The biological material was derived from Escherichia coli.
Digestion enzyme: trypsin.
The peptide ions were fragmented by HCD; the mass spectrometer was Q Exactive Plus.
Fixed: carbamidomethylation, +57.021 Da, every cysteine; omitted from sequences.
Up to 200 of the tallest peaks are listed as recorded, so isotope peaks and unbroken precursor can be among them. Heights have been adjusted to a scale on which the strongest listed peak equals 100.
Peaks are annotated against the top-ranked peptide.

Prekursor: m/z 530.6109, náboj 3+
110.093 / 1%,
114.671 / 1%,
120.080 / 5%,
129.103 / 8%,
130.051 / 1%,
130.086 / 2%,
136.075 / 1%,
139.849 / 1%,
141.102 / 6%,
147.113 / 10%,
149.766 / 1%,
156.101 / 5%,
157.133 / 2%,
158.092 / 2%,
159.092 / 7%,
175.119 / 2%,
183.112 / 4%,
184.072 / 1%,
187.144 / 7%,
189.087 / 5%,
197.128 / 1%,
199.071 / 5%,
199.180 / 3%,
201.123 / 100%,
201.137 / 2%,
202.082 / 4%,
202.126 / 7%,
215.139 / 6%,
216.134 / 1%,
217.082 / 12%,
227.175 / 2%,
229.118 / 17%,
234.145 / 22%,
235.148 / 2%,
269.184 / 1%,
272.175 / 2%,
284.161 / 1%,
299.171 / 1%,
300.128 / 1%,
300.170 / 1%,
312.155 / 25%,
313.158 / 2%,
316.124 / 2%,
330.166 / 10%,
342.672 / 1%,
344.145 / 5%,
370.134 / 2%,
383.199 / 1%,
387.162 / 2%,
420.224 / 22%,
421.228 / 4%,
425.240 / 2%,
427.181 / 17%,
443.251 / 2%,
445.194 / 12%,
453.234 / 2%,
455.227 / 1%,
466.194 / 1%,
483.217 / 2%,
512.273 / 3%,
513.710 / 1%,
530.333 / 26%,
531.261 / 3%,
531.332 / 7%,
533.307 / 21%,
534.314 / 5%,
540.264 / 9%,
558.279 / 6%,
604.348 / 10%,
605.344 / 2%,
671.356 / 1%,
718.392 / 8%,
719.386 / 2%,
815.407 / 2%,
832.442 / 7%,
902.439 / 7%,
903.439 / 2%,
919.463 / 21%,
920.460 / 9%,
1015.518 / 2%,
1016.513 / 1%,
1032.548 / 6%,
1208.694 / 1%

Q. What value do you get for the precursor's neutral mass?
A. 1588.811 Da, i.e. (m/z − 1.00728) × 3.

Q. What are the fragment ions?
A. y1 +K (147.11), y2 +S (234.15), y3 +W (420.22), y4 +L (533.31), y5 +A (604.35), y6 +N (718.39), y8 +SN (919.46), y9 +I (1032.55), b2 +DI (229.12), b3 +D (344.15), b4 +T (445.19), b5 +L (558.28), b6 +I (671.36), y1-H2O (129.10), y1-NH3 (130.09), y2-H2O (216.13), y7-NH3 (815.41), y8-NH3 (902.44), y9-NH3 (1015.52), b4-H2O (427.18), b5-H2O (540.26), a2 (201.12), int(SN-H2O) (184.07), int(TL-CO) (187.14), int(DT-CO) (189.09), int(TL-H2O) (197.13), int(DT-H2O) (199.07), int(LI-CO) (199.18), int(SN) (202.08), int(TL) (215.14), int(DT) (217.08), int(LI) (227.18), int(LW-CO) (272.18), int(NAL) (299.17), int(NNA) (300.13), int(LW) (300.17), int(IDT-H2O) (312.16), int(SNN) (316.12), int(IDT) (330.17), int(SNNA) (387.16), int(IDTL) (443.25), immonium W (159.09), a2 13C (202.13), y2 13C (235.15), int(IDT-H2O) 13C (313.16), y3 13C (421.23), y4 13C (534.31), y8-NH3 13C (903.44), y8 13C (920.46), y9-NH3 13C (1016.51)

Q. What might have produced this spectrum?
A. DIDTLISNNALWSK - 99%

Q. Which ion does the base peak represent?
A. The ion a2 gives the peak at m/z 201.123; it corresponds to the first 2 residues (DI), charge 1+, minus CO.

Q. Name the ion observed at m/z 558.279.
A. m/z 558.279 is assigned as b5, that is, the first 5 residues (DIDTL), charge 1+.

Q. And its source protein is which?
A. Carbonic anhydrase 2 (can, P61517), residues 3 to 16.